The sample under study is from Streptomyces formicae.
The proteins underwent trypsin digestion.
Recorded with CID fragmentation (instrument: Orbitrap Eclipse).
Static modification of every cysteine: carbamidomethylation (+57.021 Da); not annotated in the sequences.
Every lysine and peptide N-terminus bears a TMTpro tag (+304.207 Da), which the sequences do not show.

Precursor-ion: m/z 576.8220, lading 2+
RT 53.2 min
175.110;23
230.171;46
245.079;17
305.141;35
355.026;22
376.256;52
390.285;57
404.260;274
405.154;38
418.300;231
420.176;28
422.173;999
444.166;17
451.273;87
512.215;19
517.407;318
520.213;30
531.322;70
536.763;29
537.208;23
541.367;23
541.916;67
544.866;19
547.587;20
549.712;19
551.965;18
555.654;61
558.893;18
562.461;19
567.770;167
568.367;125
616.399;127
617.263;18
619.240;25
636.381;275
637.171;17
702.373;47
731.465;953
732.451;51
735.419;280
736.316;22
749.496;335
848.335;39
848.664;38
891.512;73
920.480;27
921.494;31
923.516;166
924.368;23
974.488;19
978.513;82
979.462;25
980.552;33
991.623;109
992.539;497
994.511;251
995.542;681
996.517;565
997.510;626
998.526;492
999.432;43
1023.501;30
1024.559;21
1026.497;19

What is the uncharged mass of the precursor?
From (m/z − 1.00728) × 2 we get 1151.629 Da.

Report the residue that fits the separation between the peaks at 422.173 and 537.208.
The peaks are 115.035 apart, matching aspartate (D) with residue mass 115.027.

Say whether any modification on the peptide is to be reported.
None to report.

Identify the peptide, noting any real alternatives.
  LVVDCSR	very high

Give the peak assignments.
y3 +CSR	422.173
y4 +D	537.208
b1 +L	418.300
b4 +VVD	731.465
b5 +C	891.512
b6 +S	978.513
y3-NH3	405.154
y5-NH3	619.240

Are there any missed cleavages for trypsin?
None.